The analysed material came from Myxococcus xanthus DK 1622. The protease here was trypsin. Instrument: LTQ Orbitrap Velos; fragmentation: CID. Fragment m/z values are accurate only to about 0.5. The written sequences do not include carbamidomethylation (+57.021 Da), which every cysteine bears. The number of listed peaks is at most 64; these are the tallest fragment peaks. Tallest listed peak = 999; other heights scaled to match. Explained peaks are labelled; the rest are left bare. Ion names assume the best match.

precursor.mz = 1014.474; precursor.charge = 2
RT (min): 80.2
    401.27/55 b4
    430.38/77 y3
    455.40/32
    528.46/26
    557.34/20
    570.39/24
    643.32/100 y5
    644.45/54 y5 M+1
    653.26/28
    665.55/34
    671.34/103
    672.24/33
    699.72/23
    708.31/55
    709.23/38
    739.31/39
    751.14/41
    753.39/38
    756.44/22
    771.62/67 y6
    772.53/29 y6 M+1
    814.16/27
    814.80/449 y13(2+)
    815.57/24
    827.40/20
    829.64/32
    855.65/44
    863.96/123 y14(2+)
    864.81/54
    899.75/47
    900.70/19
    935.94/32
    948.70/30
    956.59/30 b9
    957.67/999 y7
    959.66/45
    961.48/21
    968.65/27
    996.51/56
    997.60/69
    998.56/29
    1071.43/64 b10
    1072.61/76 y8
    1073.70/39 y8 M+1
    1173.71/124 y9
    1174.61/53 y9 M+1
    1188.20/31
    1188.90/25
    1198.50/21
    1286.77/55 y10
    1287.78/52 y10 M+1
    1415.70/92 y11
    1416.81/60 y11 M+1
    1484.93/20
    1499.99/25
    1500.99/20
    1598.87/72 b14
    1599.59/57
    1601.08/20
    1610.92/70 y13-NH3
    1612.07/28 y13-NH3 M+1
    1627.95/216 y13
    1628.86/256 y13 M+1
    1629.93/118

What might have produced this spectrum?
DGEVPDELTDWQGRPWK 0.99

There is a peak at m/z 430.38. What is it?
m/z 430.38 = y3; the last 3 residues (PWK), charge 1+.

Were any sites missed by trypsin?
There are none.

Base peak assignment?
m/z 957.67: y7, the last 7 residues (WQGRPWK), charge 1+.

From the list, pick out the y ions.
y3, y5, y6, y7, y8, y9, y10, y11, y13 and y14.